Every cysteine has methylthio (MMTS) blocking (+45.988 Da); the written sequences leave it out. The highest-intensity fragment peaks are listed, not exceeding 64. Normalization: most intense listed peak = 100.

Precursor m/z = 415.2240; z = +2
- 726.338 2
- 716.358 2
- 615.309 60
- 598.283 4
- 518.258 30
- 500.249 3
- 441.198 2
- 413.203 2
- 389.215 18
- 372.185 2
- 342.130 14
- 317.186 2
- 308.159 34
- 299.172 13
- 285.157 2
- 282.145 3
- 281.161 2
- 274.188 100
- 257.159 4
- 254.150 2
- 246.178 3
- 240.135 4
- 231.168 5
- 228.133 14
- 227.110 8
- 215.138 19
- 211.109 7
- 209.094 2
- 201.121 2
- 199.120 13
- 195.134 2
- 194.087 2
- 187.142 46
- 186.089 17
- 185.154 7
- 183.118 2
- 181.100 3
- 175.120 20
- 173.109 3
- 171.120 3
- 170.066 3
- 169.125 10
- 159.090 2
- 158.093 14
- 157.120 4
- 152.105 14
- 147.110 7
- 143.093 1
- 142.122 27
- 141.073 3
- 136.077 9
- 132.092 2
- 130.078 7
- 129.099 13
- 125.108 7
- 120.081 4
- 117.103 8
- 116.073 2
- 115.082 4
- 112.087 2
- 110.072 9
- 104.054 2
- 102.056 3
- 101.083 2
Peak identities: y1 at 175.12, y2 at 274.19, y3 at 389.22, y4 at 518.26, y5 at 615.31, y5²⁺ at 308.16, y6 at 716.36, b2 at 215.14, y1-NH3 at 158.09, y2-NH3 at 257.16, y3-NH3 at 372.19, y4-H2O at 500.25, y5-NH3 at 598.28, a2 at 187.14, internal PED at 342.13, internal PEDV at 441.20, imm(E) at 102.06, imm(R-NH3) at 112.09
Leading candidate: LTPEDVR (high)
Mass error: -0.8 ppm
Bond coverage: 6 of 6
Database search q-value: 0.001
Observed mass: 828.433 Da

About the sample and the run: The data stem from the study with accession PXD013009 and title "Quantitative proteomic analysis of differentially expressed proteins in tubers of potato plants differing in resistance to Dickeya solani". The specimen is from Solanum tuberosum. Lyophilized tuber tissue solubilized in ammonium bicarbonate/SDS, acetone precipitated, Lys-C and trypsin digested; nanoACQUITY BEH C18 nano-LC (5-35% acetonitrile, 180 min) coupled to Q Exactive, data-dependent MS/MS. Conditions of this sample: material: tuber tissue. Proteins were subjected to digestion with trypsin. Note that the instrument was Q Exactive.